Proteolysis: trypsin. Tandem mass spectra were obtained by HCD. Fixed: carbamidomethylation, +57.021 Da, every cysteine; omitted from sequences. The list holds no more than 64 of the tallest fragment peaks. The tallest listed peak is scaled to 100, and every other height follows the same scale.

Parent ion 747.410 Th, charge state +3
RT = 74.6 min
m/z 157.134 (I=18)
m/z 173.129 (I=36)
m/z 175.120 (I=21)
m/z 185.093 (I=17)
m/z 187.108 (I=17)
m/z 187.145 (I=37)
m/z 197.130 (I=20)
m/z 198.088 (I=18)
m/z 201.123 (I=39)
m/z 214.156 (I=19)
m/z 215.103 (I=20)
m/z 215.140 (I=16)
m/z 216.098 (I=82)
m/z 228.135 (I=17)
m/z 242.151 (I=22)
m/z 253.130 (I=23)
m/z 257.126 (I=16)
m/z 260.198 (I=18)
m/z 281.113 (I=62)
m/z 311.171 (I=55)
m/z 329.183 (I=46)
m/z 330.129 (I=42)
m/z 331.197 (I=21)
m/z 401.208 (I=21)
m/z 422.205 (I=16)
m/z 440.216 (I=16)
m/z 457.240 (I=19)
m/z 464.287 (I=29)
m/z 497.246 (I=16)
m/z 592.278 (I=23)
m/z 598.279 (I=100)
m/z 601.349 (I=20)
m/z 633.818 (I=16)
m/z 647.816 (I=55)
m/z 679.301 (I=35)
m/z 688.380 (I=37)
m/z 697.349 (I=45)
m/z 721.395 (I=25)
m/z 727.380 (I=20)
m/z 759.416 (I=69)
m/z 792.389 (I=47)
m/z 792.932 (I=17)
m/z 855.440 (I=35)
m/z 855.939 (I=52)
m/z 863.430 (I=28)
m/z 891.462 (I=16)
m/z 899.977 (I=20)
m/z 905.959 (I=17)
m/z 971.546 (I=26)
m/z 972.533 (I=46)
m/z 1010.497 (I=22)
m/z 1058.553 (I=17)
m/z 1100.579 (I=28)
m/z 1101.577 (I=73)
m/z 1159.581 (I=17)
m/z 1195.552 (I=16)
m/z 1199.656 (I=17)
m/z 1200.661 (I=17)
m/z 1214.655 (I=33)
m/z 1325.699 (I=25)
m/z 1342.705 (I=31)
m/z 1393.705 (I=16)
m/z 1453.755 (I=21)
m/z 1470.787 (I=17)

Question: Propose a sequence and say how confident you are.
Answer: LSQINTLQQLENVASHGFLK (confident, 99%)

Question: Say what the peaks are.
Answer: a(2) (173.13), b(2) (201.12), y(2) (260.20), b(3)-H2O (311.17), b(3) (329.18), int QINT (457.24), y(4) (464.29), y(5) (601.35), y(6) (688.38), y(13)-NH3++ (727.38), y(7) (759.42), y(16)-NH3++ (891.46), y(16)++ (899.98), y(9) (972.53), y(10) (1101.58), y(11) (1214.66), y(12)-NH3 (1325.70), y(12) (1342.71), y(13)-NH3 (1453.76), y(13) (1470.79)